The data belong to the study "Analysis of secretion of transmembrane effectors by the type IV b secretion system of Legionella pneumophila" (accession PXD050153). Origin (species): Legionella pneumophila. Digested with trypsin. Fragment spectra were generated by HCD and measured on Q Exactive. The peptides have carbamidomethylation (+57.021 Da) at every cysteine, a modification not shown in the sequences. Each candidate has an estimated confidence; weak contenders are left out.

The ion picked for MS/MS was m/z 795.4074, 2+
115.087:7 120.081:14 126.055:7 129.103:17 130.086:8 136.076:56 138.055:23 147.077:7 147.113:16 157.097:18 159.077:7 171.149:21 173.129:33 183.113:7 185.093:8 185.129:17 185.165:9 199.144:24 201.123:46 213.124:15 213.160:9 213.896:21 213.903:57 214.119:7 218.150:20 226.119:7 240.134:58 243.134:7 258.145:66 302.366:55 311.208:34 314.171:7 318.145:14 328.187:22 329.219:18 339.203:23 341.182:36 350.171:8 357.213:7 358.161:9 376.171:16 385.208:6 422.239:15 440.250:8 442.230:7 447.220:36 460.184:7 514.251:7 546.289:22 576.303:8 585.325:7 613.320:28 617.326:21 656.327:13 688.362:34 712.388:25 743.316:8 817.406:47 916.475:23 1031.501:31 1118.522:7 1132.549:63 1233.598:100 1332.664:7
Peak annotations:
- 147.11: y1
- 218.15: y2
- 447.22: y4
- 546.29: y5
- 617.33: y6
- 688.36: y7
- 817.41: y8
- 916.48: y9
- 1031.50: y10
- 1132.55: y11
- 1233.60: y12
- 1332.66: y13
- 157.10: b2
- 258.15: b3
- 357.21: b4
- 130.09: y1-NH3
- 201.12: y2-NH3
- 240.13: b3-H2O
- 339.20: b4-H2O
- 440.25: b5-H2O
- 656.33: b7-H2O
- 129.10: a2
- 329.22: a4
- 159.08: internal-GT
- 214.12: internal-VN
Suggested sequence: VGTVTTN[Deamidated]VEAAVNDAK
Estimated confidence: 0.99
Modified residues: deamidation on N7
Calculated monoisotopic mass: 1588.7944 Da
Intensity explained: 51%
Bond coverage: 13 of 15
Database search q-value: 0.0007
From protein: Large ribosomal subunit protein uL1 (rplA, Q5ZYQ3)
Location: 142-157
Taxon: Legionella pneumophila
Order not shown by the fragments: V1-G2, N13-D14